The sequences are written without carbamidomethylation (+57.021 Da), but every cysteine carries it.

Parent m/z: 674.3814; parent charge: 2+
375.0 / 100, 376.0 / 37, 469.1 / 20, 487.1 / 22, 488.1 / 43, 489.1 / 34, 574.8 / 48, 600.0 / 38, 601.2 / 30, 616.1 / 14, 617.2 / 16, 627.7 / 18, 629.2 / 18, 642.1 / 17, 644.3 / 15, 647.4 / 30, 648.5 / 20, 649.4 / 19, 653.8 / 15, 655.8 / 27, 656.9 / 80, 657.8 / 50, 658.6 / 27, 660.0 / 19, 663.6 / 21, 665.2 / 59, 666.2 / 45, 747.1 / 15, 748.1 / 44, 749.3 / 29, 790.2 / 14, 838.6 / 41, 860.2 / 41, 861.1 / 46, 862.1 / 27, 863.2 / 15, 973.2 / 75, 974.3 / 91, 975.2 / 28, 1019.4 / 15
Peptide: (+42.01)-SGAASALFLLDIK
Est. probability: 0.99
Mods: acetylation on the N-terminus
Elemental formula: C62H102N14O19
Intensity explained: 40%
Bonds covered: 6 of 12
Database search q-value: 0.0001
Fragment annotation: 375.0 is y3 | 469.1 is b6-H2O | 487.1 is b6 | 488.1 is y4 | 600.0 is b7 | 665.2 is prec-H2O²⁺ | 747.1 is b8 | 748.1 is y6 | 860.2 is b9 | 861.1 is y7 | 862.1 is y7 13C | 973.2 is b10 | 1019.4 is y9

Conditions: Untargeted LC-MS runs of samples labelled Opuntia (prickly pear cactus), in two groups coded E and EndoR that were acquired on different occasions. The sample was digested using trypsin. The fragmentation method was CID. Expect fragment mass errors of up to 0.5 m/z.